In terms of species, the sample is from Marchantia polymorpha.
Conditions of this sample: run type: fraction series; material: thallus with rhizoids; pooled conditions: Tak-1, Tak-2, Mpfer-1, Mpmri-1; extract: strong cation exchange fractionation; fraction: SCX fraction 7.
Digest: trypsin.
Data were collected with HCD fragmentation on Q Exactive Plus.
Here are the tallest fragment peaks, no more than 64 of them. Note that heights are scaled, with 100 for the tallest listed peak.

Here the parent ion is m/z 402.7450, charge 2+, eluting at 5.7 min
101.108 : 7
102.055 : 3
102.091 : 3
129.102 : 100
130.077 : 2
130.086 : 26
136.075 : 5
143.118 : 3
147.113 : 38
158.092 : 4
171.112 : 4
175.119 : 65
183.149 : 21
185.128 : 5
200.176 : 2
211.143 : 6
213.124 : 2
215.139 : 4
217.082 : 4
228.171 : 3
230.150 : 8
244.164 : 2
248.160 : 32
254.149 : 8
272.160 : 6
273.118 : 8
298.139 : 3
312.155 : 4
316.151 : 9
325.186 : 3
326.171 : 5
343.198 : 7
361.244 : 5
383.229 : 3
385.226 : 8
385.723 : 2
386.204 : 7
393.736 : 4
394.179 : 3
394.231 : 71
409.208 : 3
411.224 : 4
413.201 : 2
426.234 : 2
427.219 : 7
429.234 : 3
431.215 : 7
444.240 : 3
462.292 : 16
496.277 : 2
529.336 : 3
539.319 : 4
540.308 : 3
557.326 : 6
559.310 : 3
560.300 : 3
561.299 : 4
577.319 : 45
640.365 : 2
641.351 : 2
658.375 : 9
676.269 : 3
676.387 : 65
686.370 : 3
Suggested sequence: KVDTLTK
Probability: 0.99
Modified residues: none
Precursor mass error: +0.2 ppm
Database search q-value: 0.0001
Observed mass: 803.475 Da
Annotated peaks:
101.11	a1
129.10	y1-H2O
130.09	y1-NH3
147.11	y1
200.18	a2
211.14	b2-NH3
215.14	internal TL
217.08	internal DT
228.17	b2
230.15	y2-H2O
248.16	y2
298.14	internal VDT-H2O
316.15	internal VDT
325.19	b3-H2O
326.17	b3-NH3
343.20	b3
361.24	y3
393.74	precursor-H2O^2
394.23	precursor-NH3^2
426.23	b4-H2O
427.22	b4-NH3
429.23	internal VDTL
431.22	internal DTLT
462.29	y4
529.34	a5
539.32	b5-H2O
557.33	b5
559.31	y5-H2O
577.32	y5
640.37	b6-H2O
641.35	b6-NH3
658.38	b6
676.39	y6